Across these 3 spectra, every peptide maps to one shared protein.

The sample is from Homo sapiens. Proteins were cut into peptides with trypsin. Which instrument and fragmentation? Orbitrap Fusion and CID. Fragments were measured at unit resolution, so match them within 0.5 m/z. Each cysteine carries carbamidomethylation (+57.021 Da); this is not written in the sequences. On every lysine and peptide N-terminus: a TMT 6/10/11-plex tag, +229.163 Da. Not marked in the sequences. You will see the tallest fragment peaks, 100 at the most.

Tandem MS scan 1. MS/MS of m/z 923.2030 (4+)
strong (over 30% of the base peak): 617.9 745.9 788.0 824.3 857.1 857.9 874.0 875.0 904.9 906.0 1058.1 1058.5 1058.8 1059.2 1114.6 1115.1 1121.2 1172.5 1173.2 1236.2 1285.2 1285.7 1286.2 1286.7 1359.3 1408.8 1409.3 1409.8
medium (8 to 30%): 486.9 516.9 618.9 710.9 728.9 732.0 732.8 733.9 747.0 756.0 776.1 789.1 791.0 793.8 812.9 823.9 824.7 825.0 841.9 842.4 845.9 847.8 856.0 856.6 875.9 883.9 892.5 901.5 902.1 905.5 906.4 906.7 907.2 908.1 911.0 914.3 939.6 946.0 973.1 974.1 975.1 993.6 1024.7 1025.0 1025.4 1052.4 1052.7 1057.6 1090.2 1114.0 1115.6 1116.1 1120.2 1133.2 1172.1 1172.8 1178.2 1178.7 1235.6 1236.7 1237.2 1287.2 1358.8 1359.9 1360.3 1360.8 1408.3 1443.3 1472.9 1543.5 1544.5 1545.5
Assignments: {"516.9": "y4", "617.9": "y5 +T", "745.9": "y6 +Q", "874.0": "y7 +Q", "973.1": "y8 +V", "1120.2": "y9 +F", "1052.4": "y17²⁺", "788.0": "b5", "1058.1": "b17²⁺", "1114.6": "b18²⁺ +L", "1178.2": "b19²⁺ +Q", "1236.2": "b20²⁺ +D", "1285.7": "b21²⁺ +V", "1359.3": "b22²⁺ +F", "1408.8": "b23²⁺ +V", "856.0": "y7-H2O", "618.9": "y5 isotope", "747.0": "y6 isotope", "789.1": "b5 isotope", "875.0": "y7 isotope", "974.1": "y8 isotope"}
Rank 1: LVCSVPGEDGIETHFDELQDVFVQQTQDVR
Confidence: 99%
Not ruled out: none

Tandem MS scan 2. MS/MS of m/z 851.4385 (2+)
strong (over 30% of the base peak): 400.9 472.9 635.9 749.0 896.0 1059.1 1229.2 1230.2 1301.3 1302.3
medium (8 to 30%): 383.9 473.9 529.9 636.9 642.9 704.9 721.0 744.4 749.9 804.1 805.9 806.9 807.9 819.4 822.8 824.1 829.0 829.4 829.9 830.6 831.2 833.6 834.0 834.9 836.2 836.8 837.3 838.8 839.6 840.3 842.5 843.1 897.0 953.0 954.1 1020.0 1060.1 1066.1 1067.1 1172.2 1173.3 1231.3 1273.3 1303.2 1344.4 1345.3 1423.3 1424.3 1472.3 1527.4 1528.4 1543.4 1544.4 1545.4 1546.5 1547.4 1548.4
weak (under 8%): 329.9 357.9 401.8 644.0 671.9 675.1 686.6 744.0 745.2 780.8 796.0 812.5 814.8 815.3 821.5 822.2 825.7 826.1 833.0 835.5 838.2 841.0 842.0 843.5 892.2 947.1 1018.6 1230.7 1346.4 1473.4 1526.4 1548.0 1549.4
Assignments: {"400.9": "y3 +PER", "529.9": "y4 +E", "642.9": "y5 +L", "805.9": "y6 +Y", "953.0": "y7 +F", "1066.1": "y8 +I", "1229.2": "y9 +Y", "1344.4": "y10 +D", "357.9": "b1 +Q", "472.9": "b2 +D", "635.9": "b3 +Y", "749.0": "b4 +I", "896.0": "b5 +F", "1059.1": "b6 +Y", "1172.2": "b7 +L", "1301.3": "b8 +E", "1527.4": "b10 +PE", "383.9": "y3-NH3", "329.9": "a1", "721.0": "a4", "842.0": "precursor-H2O²⁺", "401.8": "y3 isotope", "473.9": "b2 isotope", "636.9": "b3 isotope", "749.9": "b4 isotope", "806.9": "y6 isotope", "897.0": "b5 isotope", "954.1": "y7 isotope", "1060.1": "b6 isotope", "1067.1": "y8 isotope", "1173.3": "b7 isotope", "1230.2": "y9 isotope", "1302.3": "b8 isotope", "1345.3": "y10 isotope", "1528.4": "b10 isotope"}
Rank 1: QDYIFYLEPER
Confidence: 99%
Not ruled out: none

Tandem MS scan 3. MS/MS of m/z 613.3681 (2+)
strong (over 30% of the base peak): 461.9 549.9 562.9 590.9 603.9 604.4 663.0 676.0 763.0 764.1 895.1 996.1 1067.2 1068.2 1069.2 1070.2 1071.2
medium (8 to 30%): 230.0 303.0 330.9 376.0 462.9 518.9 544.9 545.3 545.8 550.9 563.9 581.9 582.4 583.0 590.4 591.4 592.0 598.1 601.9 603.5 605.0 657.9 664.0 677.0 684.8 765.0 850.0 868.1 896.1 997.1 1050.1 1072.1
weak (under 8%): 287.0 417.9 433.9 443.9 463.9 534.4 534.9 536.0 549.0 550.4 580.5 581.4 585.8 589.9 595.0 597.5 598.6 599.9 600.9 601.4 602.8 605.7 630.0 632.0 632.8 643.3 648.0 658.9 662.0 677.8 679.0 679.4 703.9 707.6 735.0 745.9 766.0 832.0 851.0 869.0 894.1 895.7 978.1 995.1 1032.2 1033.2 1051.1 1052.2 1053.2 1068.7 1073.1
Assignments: {"376.0": "y1 +K", "462.9": "y2 +S", "549.9": "y3 +S", "663.0": "y4 +I", "764.1": "y5 +T", "895.1": "y6 +M", "330.9": "b1 +T", "461.9": "b2 +M", "562.9": "b3 +T", "676.0": "b4 +I", "763.0": "b5 +S", "850.0": "b6 +S", "443.9": "b2-H2O", "544.9": "b3-H2O", "832.0": "b6-H2O", "303.0": "a1", "433.9": "a2", "534.9": "a3", "648.0": "a4", "603.9": "precursor-H2O²⁺", "463.9": "y2 isotope", "563.9": "b3 isotope", "664.0": "y4 isotope", "677.0": "b4 isotope", "765.0": "y5 isotope", "851.0": "b6 isotope"}
Rank 1: TMTISSK
Confidence: 95%
Not ruled out: none

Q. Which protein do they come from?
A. Semaphorin-3F (SEMA3F, Q13275).

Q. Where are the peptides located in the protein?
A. QDYIFYLEPER (183-193), LVCSVPGEDGIETHFDELQDVFVQQTQDVR (322-351), TMTISSK (522-528).

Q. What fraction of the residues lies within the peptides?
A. Of the 785 residues in the protein, the peptides cover 48, or 6%.